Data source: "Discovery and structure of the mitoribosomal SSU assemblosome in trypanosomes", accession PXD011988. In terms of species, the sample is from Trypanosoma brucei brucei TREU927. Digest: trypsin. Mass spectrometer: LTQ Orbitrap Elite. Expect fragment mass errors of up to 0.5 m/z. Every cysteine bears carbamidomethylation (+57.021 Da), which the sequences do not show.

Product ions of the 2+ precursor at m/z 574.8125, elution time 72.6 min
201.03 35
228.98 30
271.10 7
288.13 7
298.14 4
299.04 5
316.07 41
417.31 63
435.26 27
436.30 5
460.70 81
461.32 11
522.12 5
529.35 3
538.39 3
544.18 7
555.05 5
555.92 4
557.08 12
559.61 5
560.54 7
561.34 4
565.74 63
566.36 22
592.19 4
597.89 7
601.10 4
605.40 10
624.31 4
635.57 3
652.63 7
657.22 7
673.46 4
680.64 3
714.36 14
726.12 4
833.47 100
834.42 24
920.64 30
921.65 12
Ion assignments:
833.47 → y7
460.70 → y8^2
417.31 → y7^2 or y3-H2O
565.74 → p-H2O^2
316.07 → b3
201.03 → a2
920.64 → y8
228.98 → b2
435.26 → y3
834.42 → y7 iso1
714.36 → b7
921.65 → y8 iso1
605.40 → y5
544.18 → b5
271.10 → y2-NH3
299.04 → b3-NH3
436.30 → y3 iso1
601.10 → b6
298.14 → b3-H2O
Candidate: N(deam)LSPMGIFLR
ID confidence: good
Competing matches: n/a
PTMs: deamidation on N1
Molecular formula: C52H85N13O14S
Calculated mass: 1147.6060 Da
Precursor error: +3.9 ppm
Matched intensity: 81%
Cleavages seen: 5 of 9
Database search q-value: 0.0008
Protein: Large ribosomal subunit protein mL43 (Tb04.3I12.430, Q583E5)
Position in protein: 73-82